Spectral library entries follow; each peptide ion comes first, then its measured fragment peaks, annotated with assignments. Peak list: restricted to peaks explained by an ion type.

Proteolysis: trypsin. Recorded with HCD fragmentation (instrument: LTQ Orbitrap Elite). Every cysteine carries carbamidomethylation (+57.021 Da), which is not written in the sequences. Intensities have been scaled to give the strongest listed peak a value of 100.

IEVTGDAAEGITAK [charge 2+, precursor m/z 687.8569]
129.103	9	y1-H2O
147.113	5	y1
201.123	18	y2-NH3
215.140	47	a2
218.149	6	y2
243.134	100	b2
244.094	7	int GDA
300.157	4	int EGI
319.197	9	y3
329.146	5	int AAEG
342.203	11	b3
425.242	4	b4-H2O
443.251	5	b4
489.308	13	y5
618.345	9	y6
760.422	13	y8
875.448	11	y9
932.468	44	y10
1033.520	58	y11
1132.580	34	y12
1261.625	9	y13
Estimated confidence: secure

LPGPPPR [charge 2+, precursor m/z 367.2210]
127.086	12	int PG-CO
155.082	17	int PG
158.093	4	y1-NH3
175.119	16	y1
183.149	15	a2
211.145	8	b2
233.643	51	y4^2
262.152	3	y5^2
268.165	3	b3
272.174	4	y2
310.680	100	y6^2
369.226	20	y3
466.278	29	y4
523.299	81	y5
620.353	22	y6
Estimated confidence: probable

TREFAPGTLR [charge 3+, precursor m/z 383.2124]
120.081	53	imm F
175.120	40	y1
272.166	70	y5^2
288.202	10	y2
387.201	26	b3
389.251	12	y3
428.266	9	y4-H2O
446.275	63	y4
506.277	23	a4
534.268	54	b4
543.326	100	y5
577.312	39	a5
605.304	53	b5
Estimated confidence: secure

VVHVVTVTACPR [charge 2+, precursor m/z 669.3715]
175.119	12	y1
201.123	5	int VT
209.140	10	int VH-CO
237.135	30	int VH
318.194	6	b6^2
336.203	69	b3
435.271	31	b4
534.339	11	b5
570.304	42	y10^2
604.289	11	y5
703.360	13	y6
804.402	49	y7
903.474	100	y8
1002.551	43	y9
Estimated confidence: secure

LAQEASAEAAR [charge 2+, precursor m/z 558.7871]
157.133	25	a2
185.129	35	b2
258.111	19	int QE
313.189	21	b3
317.195	20	y3
446.238	22	y4
457.721	68	y9-H2O^2
517.276	31	y5
604.303	76	y6
675.342	99	y7
804.387	100	y8
915.430	16	y9-NH3
932.449	41	y9
1003.484	15	y10
Estimated confidence: secure